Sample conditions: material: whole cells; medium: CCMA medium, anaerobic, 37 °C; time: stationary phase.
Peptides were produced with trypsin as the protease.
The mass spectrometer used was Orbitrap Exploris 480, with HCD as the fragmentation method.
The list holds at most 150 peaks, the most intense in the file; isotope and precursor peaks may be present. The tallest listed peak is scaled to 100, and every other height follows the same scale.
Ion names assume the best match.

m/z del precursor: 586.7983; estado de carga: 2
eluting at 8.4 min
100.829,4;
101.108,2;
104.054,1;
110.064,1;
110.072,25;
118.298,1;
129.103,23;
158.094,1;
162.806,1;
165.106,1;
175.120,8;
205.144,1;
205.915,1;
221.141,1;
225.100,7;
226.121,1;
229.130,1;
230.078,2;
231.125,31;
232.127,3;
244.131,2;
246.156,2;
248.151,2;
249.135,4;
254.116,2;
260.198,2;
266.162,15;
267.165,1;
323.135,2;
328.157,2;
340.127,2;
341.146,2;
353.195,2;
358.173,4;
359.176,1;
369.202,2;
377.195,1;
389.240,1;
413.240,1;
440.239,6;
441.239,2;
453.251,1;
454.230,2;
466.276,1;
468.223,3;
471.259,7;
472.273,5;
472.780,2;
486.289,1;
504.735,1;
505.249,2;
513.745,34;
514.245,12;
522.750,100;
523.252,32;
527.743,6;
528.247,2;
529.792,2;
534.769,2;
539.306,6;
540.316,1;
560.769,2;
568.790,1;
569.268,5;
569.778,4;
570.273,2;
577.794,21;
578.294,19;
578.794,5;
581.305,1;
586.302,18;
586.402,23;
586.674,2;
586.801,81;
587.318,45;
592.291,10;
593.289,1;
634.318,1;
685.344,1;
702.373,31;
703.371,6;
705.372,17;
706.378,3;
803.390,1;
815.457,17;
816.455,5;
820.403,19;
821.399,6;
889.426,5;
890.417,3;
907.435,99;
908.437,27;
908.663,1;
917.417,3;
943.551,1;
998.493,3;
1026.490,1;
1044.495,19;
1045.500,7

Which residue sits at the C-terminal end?
R, arginine.

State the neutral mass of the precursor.
1171.582 Da, which is the difference m/z − 1.00728 multiplied by 2.

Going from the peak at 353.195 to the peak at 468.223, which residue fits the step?
The gap equals 115.028 and corresponds to aspartate (D), which has a residue mass of 115.027.

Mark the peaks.
y1 +R 175.12 | y2 +A 246.16 | y3 +M 377.20 | y5 +SQ 592.29 | y6 +L 705.37 | y7 +D 820.40 | y8 +S 907.44 | y9 +H 1044.50 | y9^2+ 522.75 | b2 +KH 266.16 | b3 +S 353.20 | b4 +D 468.22 | b5 +L 581.31 | y1-NH3 158.09 | y2-NH3 229.13 | y8-H2O 889.43 | y9-H2O 1026.49 | y9-H2O^2+ 513.75 | b2-H2O 248.15 | b2-NH3 249.14 | a1 101.11 | p-H2O^2+ 577.79 | p^2+ 586.80 | int(HS) 225.10 | int(HSD) 340.13 | imm M 104.05 | imm H 110.07 | b2 isotope 267.17 | y9-H2O^2+ isotope 514.25 | y9^2+ isotope 523.25 | p-H2O^2+ isotope 578.29 | p-H2O^2+ 2nd isotope 578.79 | y5 isotope 593.29 | y6 isotope 706.38 | y7 isotope 821.40 | y8 isotope 908.44 | y9 isotope 1045.50

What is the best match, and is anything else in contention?
KHSDLSQMAR, 99%
Probably mixed in: NDKIYVAGHR, 2+, precursor 586.82. Ions: b2 230.08 | b3 358.17 | y3 369.20 | y4 440.24 | b4 471.26 | y5 539.31 | b5 634.32 | y6 702.37 | y7 815.46 | y8 943.55